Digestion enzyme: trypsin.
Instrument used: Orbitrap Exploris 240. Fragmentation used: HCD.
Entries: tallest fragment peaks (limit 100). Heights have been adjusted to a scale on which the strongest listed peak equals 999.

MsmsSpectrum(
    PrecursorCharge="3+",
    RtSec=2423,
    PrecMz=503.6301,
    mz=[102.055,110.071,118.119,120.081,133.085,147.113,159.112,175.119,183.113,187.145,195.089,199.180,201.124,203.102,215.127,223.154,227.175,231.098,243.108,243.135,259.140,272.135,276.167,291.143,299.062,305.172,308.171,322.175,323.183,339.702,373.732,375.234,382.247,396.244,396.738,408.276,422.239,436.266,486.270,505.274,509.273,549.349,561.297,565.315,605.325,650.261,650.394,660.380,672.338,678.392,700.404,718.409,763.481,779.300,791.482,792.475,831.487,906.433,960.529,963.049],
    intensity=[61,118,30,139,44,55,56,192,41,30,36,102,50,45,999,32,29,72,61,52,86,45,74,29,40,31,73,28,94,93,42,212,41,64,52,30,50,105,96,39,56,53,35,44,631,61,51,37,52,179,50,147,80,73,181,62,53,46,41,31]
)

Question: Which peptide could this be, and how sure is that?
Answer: KGHILELLTEVTR
Confidence: 99%

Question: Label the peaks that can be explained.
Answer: 175.119: y1, 276.167: y2, 375.234: y3, 605.325: y5, 718.409: y6, 831.487: y7, 960.529: y8, 323.183: b3, 436.266: b4, 549.349: b5, 678.392: b6, 339.702: b6^2, 791.482: b7, 396.244: b7^2, 259.140: y2-17, 486.270: y4-18, 700.404: y6-18, 305.172: b3-18, 660.380: b6-18, 650.394: a6, 763.481: a7, 183.113: internal VT-18, 195.089: internal GH, 199.180: internal IL-28, 201.124: internal VT, 203.102: internal TE-28, 227.175: internal IL, 231.098: internal TE, 243.135: internal LE, 308.171: internal GHI, 102.055: E immonium, 110.071: H immonium